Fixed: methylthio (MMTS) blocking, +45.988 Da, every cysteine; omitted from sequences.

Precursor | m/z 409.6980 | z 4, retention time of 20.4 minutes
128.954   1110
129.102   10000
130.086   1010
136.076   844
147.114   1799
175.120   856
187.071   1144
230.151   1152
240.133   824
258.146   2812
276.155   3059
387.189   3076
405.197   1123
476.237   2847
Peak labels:
m/z 147.114: y1
m/z 276.155: y2
m/z 405.197: y3
m/z 476.237: y4
m/z 230.151: b2
m/z 129.102: y1-18
m/z 130.086: y1-17
m/z 258.146: y2-18
m/z 387.189: y3-18
Shortlist: {"TKTEEEKNAEAEEK": "good, 90%"}
PTMs: none; Molecular formula: C66H110N18O30; Mass error: -0.4 ppm; Cleavages seen: 5 of 13; Protein match: Nucleolar complex protein 14 (NOP14, Q99207); Position in protein: 289-302; Precursor neutral mass: 1634.763 Da; Residues the ladder does not order: T1-K2, T3-E10

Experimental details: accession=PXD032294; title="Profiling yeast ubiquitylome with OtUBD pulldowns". Organism of origin: Saccharomyces cerevisiae. The sample: material: whole cell lysate, affinity pulldown eluate; medium: YPD; time: mid-exponential phase. The protease used was trypsin. Data were collected on Q Exactive.